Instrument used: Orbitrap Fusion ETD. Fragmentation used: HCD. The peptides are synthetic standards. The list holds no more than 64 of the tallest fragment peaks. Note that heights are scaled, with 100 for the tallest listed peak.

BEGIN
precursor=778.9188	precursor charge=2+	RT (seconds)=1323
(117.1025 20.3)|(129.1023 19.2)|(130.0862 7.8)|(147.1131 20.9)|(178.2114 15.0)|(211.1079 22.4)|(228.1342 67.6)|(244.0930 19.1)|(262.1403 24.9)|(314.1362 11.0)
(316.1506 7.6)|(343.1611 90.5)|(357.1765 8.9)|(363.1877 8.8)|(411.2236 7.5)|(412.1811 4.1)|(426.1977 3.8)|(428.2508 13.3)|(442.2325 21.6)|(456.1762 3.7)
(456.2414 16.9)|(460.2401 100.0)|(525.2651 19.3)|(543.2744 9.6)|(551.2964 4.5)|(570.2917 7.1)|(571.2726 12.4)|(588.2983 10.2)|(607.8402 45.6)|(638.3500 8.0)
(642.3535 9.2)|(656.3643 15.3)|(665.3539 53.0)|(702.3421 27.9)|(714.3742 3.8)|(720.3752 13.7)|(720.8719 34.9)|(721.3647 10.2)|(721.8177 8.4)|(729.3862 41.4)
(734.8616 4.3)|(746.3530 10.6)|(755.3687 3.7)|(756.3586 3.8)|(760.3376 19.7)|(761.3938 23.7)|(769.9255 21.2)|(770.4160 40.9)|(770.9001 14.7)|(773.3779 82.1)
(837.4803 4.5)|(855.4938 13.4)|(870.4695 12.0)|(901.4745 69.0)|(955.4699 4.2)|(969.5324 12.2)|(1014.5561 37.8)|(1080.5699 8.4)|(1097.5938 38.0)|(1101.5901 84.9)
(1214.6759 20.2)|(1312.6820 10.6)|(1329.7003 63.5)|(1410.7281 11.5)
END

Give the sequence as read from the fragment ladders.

Precursor m/z = 778.9188, charge = 2+, neutral mass = 1555.823 Da.

y ladder as read from the C-terminus, with water plus a proton (19.018) as the base:
y1 147.1131: +128.0953 = K
y2 262.1403: +115.0272 = D
y3 363.1877: +101.0474 = T
y4 460.2401: +97.0524 = P
y5 588.2983: +128.0582 = Q
y6 702.3421: +114.0438 = N
y7 773.3779: +71.0358 = A
y8 901.4745: +128.0966 = K
y9 1014.5561: +113.0816 = L/I
y10 1101.5901: +87.0340 = S
y11 1214.6759: +113.0858 = L/I
y12 1329.7003: +115.0244 = D
Mass difference, last y ion to MH+: 227.13 = possibly A + R, or L/I + N, or Q + V (order not shown)

b ions, from the N-terminus, starting at a proton (1.007):
b2 228.1342: +227.1269 = possibly A + R, or L/I + N, or Q + V (order not shown)
b3 343.1611: +115.0269 = D
b4 456.2414: +113.0803 = L/I
b5 543.2744: +87.0330 = S
b6 656.3643: +113.0899 = L/I
b8 855.4938: +199.1295 = possibly A + K (order not shown)
b9 969.5324: +114.0386 = N
b10 1097.5938: +128.0614 = Q
b? 1410.7281: +313.1343 = a stretch of undetermined residues
Going from the last b ion to the whole peptide (MH+ minus water): 128.09 = K

What the steps support is (227.1269 Da)DLSLKANQPTDK; they leave the rest open. Read L as L or I.

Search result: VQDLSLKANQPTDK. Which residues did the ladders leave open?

The gap of 227.1269 is VQ, calculated 227.127.
Calculated mass 1555.821 Da; observed 1555.823 Da.

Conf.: near certain, 99%
Assigned peaks: 129.1023 (y1-H2O+), 130.0862 (y1-NH3+), 147.1131 (y1+), 211.1079 (b2-NH3+), 228.1342 (b2+), 244.0930 (internal QD), 262.1403 (y2+), 314.1362 (internal PTD), 316.1506 (internal DLS), 343.1611 (b3+), 357.1765 (internal QDL), 363.1877 (y3+), 428.2508 (b8++), 442.2325 (y4-H2O+), 456.2414 (b4+), 460.2401 (y4+), 525.2651 (b5-H2O+), 543.2744 (b5+), 551.2964 (y10++), 570.2917 (y5-H2O+), 571.2726 (y5-NH3+), 588.2983 (y5+), 607.8402 (y11++), 638.3500 (b6-H2O+), 656.3643 (b6+), 665.3539 (y12++), 702.3421 (y6+), 720.3752 (y13-H2O++), 720.8719 (y13-NH3++), 721.3647 (y13-NH3++ M+1), 729.3862 (y13++), 755.3687 (y7-H2O+), 756.3586 (y7-NH3+), 773.3779 (y7+), 837.4803 (b8-H2O+), 855.4938 (b8+), 901.4745 (y8+), 969.5324 (b9+), 1014.5561 (y9+), 1080.5699 (b10-NH3+), 1097.5938 (b10+), 1101.5901 (y10+), 1214.6759 (y11+), 1312.6820 (y12-NH3+), 1329.7003 (y12+), 1410.7281 (b13+)